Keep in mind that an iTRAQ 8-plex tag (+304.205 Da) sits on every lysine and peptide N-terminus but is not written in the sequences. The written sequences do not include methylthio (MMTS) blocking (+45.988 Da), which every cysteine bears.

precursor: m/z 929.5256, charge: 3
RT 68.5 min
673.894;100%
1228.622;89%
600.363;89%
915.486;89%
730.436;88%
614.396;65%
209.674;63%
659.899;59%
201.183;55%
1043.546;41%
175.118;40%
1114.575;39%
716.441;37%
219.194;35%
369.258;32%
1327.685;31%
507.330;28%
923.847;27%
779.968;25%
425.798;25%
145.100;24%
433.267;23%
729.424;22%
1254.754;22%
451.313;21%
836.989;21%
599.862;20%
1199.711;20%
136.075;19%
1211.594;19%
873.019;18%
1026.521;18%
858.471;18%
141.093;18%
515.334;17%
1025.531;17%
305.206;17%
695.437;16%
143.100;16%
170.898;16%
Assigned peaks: 175.118 y1 | 515.334 y5 | 614.396 y6 | 729.424 y7 | 858.471 y8 | 915.486 y9 | 1043.546 y10 | 1114.575 y11 | 1228.622 y12 | 1327.685 y13 | 1025.531 y19(2+) | 369.258 b1(2+) | 425.798 b2(2+) | 507.330 b3(2+) | 1199.711 b5 | 600.363 b5(2+) | 673.894 b6(2+) | 730.436 b7(2+) | 779.968 b8(2+) | 836.989 b9(2+) | 1026.521 y10-NH3 | 1211.594 y12-NH3 | 923.847 precursor-NH3(3+) | 136.075 Imm-Y
Putative peptide: KLYGEFLVNAQGEDVVAGIR [99%]
Mods: only the fixed ones | Molecular formula: C112[13C]14H204N32[15N]2O36 | Backbone bonds with an ion: 15 of 19 | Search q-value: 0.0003

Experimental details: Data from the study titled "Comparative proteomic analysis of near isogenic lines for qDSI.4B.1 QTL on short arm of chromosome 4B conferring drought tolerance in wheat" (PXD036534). The specimen is from Triticum aestivum. Recorded for this sample: strain: near-isogenic line pair qDSI.4B.1-8; material: flag leaf; time: 7 days after anthesis; fraction: 8. Cleaved with trypsin. For these measurements the instrument was Q Exactive HF.